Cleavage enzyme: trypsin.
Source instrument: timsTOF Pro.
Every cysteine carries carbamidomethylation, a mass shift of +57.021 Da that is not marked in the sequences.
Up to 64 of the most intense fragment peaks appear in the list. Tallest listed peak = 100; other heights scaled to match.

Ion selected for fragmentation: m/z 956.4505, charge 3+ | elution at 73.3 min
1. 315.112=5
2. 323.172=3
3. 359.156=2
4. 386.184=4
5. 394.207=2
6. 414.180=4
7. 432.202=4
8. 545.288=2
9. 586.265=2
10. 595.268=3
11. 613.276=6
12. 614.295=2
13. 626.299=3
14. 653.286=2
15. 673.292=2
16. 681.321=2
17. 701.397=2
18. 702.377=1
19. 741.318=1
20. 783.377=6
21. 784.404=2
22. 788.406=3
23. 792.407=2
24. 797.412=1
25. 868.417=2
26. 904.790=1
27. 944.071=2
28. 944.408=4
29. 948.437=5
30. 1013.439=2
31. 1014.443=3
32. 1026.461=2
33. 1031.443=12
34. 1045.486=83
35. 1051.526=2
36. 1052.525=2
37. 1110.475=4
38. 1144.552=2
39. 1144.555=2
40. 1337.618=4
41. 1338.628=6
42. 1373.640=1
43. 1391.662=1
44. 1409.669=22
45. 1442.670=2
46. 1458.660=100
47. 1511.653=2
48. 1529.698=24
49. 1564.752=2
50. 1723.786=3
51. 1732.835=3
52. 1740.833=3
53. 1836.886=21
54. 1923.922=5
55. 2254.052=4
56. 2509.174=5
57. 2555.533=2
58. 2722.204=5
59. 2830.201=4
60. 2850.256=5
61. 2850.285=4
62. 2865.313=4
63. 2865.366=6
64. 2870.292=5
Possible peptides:
- EQTPSAGLCSPPLAPGCVPCSGVLCPR	high
Formula: C119H195N35O39S4; Calculated monoisotopic mass: 2866.3234 Da; Matched intensity: 75%; Measured neutral mass: 2866.330 Da; Stretches of unproven order: E1-T3, P4-A6, G7-C9, P11-L13, P15-C17, S21-V23, C25-R27
Ions assigned: PGC internal at 315.112; b3 at 359.156; PGCV internal at 414.180; y3 at 432.202; y4 at 545.288; PSAGLC internal at 586.265; PCSGVL internal at 614.295; b7-H2O at 653.286; y7 at 788.406; b9 at 944.408; y8 at 948.437; b10-H2O at 1013.439; b10 at 1031.443; y9 at 1045.486; b11-H2O at 1110.475; y10 at 1144.555; b13 at 1338.628; b14-H2O at 1391.662; b14 at 1409.669; y13 at 1458.660; y14 at 1529.698; b17 at 1723.786; y17 at 1836.886; y18 at 1923.922; y21 at 2254.052; y24 at 2509.174